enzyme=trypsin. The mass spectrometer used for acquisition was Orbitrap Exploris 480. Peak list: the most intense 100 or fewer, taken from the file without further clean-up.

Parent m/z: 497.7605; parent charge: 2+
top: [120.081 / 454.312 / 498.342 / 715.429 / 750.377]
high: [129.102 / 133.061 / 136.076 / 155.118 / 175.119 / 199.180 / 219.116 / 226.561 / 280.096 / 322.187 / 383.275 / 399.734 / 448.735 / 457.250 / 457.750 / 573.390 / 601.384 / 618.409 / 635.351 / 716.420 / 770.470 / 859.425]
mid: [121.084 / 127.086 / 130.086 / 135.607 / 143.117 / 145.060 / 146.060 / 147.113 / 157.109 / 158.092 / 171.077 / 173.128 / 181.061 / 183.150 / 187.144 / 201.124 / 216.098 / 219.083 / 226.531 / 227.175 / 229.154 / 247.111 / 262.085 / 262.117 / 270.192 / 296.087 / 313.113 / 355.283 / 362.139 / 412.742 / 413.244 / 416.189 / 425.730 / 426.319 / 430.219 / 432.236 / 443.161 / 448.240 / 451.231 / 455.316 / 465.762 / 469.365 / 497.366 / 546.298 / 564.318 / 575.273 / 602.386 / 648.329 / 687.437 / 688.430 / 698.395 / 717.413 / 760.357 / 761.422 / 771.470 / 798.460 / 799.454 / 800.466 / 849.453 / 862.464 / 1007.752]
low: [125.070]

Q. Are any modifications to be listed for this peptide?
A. Yes. To report: oxidation on M7.

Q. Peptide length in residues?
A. The peptide is 8 residues long.

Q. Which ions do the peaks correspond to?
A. y(1) +N 133.061 | y(2) +M(ox) 280.096 | b(2) +RL 270.192 | b(3) +L 383.275 | b(4) +A 454.312 | b(5) +F 601.384 | b(6) +N 715.429 | b(7) +M(ox) 862.464 | y(2)-CH4SO 216.098 | y(2)-H2O 262.085 | b(6)-NH3 698.395 | b(7)-CH4SO 798.460 | a(3) 355.283 | a(4) 426.319 | a(5) 573.390 | p-CH4SO^2+ 465.762 | imm(F) 120.081 | imm(F) iso1 121.084 | b(4) iso1 455.316 | b(5) iso1 602.386

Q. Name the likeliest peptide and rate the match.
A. RLLAFNM(ox)N
Reliability: 0.99

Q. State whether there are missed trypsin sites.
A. 1 found, after R1.

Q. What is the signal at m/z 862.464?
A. m/z 862.464 represents b(7), namely the first 7 residues (RLLAFNM), charge 1+.

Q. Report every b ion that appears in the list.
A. b2, b3, b4, b5, b6 and b7.

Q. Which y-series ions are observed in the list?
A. y1 and y2.